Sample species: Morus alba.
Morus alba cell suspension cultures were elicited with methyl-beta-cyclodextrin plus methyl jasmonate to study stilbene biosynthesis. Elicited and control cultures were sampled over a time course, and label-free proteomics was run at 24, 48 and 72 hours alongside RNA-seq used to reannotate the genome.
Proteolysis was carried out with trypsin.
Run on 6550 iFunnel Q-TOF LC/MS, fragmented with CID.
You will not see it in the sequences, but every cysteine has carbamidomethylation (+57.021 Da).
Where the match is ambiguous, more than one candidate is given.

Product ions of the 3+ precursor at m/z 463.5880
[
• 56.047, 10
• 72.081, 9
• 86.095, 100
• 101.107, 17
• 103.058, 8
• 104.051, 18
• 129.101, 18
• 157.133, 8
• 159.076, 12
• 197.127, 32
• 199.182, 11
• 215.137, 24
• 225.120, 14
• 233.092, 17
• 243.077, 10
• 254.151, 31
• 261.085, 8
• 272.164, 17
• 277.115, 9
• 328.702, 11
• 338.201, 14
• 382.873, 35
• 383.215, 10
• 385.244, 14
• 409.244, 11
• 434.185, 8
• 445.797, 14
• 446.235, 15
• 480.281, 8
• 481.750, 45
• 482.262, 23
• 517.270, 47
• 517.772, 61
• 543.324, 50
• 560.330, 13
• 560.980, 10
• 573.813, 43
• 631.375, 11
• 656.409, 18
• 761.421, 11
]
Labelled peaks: 560.33 = y5; 631.38 = y6 +A; 446.24 = y8++ +ME; 481.75 = y9++ +A; 517.27 = y10++ +A; 573.81 = y11++ +L; 382.87 = y11+++; 129.10 = y1-H2O; 272.16 = y5-NH3++; 225.12 = b2-H2O; 338.20 = b3-H2O; 409.24 = b4-H2O; 480.28 = b5-H2O; 215.14 = a2; 72.08 = Imm-V; 86.10 = Imm-L/I; 101.11 = Imm-K; 104.05 = Imm-M
Proposed sequence: ELLAAMEAADVKK, 99%
Formula: C60H105N15O20S; Theoretical neutral mass: 1387.7381 Da; Observed mass: 1387.742 Da